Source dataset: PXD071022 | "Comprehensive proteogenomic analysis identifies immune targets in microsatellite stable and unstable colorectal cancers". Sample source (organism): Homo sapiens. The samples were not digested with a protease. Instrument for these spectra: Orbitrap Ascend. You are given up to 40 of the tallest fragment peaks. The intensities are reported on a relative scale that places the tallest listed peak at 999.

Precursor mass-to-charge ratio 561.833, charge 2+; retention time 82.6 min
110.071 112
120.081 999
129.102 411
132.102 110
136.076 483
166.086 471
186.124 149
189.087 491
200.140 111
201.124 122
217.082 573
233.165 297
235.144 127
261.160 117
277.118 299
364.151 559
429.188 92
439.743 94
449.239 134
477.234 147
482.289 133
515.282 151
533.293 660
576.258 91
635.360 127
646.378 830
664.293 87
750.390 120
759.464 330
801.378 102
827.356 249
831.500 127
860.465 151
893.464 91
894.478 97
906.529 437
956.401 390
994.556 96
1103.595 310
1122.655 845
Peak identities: y1 +L (132.102), y7 (831.500), y8 +Y (994.556), b5 (635.360), b7++ +KD (439.743), b7-H2O (860.465), prec (1122.655), imm Y (136.076)
Possible peptides:
- KYMLVKDIL [90%]
Matched intensity: 18%
Protein: G2/M phase-specific E3 ubiquitin-protein ligase (G2E3, Q7L622)
Position in protein: 536-544
Species: Homo sapiens
Order not fixed by the main ion series: M3-V5, K6-D7
Another precursor seems to contribute: SEFILGKSEL, 2+, precursor 561.81. Ions: b2 (217.082), b3 (364.151), b4 (477.234), y5 (533.293), y6 (646.378), y7 (759.464), y8 (906.529)